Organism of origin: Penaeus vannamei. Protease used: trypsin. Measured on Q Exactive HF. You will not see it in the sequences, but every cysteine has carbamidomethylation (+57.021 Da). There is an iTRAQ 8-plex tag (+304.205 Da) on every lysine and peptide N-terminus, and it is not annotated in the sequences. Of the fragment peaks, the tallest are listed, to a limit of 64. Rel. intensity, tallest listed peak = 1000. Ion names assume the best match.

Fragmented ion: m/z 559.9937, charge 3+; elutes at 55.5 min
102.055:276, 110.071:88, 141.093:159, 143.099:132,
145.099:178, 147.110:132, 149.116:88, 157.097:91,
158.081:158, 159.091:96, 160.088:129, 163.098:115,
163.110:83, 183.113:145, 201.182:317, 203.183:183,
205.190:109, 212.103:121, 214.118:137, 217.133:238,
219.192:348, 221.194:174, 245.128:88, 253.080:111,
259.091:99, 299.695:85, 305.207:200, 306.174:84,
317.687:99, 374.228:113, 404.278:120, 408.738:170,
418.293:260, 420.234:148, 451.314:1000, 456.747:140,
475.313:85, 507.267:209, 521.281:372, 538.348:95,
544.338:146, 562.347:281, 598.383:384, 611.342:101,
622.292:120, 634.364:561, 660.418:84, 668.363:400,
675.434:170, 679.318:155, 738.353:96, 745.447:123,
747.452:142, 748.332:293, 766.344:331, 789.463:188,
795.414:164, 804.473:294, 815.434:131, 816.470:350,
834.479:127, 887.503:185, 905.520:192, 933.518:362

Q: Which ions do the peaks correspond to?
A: 451.314 [y1 +K], 598.383 [y2 +F], 299.695 [y2^2], 745.447 [y3 +F], 418.293 [b1 +L], 475.313 [b2 +G], 562.347 [b3 +S], 675.434 [b4 +L], 804.473 [b5 +E], 933.518 [b6 +E], 544.338 [b3-H2O], 905.520 [a6], 102.055 [imm(E)]

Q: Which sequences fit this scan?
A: {"LGSLEEFFK": "99%"}

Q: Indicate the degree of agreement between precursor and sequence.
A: Error in ppm: -0.4 (calculated m/z 559.9939).

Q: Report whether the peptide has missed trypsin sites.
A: The peptide contains none.

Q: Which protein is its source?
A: 5'-deoxynucleotidase HDDC2 (C7M84_010517, A0A3R7Q8C0), residues 154 to 162.